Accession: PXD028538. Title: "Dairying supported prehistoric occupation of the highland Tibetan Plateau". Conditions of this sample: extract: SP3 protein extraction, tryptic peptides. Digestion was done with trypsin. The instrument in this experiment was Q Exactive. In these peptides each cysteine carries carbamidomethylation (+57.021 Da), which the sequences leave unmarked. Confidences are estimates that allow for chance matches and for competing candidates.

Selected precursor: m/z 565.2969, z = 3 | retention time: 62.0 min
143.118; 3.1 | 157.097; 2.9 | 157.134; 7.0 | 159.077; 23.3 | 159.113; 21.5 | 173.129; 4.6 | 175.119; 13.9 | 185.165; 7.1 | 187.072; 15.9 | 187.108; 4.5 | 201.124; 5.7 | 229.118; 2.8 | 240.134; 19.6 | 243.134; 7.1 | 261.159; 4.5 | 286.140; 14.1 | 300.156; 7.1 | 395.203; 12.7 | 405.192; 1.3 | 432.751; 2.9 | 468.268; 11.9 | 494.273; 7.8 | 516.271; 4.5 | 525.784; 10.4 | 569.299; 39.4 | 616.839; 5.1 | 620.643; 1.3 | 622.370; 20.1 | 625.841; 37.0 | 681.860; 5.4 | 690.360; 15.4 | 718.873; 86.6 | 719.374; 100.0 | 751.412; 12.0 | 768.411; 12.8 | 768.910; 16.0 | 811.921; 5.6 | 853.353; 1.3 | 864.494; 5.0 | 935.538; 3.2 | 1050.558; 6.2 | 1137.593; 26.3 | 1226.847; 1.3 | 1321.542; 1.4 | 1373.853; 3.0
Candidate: ASVGEISDALEKVYGR (very strong, 99%)
Elemental formula: C73H120N20O26; Mass error: +0.4 ppm; Bond coverage: 14 of 15; Order not fixed by the main ion series: Y14-G15
Peak annotations:
ion	m/z
int(VG)	157.10
b2	159.08
int(SV-CO)	159.11
int(IS-CO)	173.13
y1	175.12
int(GE)	187.07
int(SV)	187.11
int(IS)	201.12
b3-H2O	240.13
int(EI)	243.13
int(VGE)	286.14
int(GEI)	300.16
y3	395.20
y7^2	432.75
y8^2	468.27
y4	494.27
y9^2	525.78
y10^2	569.30
y11-H2O^2	616.84
y5	622.37
y11^2	625.84
y12^2	690.36
y13^2	718.87
y13^2 isotope	719.37
y6	751.41
y14^2	768.41
y14^2 isotope	768.91
y15^2	811.92
y7	864.49
y8	935.54
y9	1050.56
y10	1137.59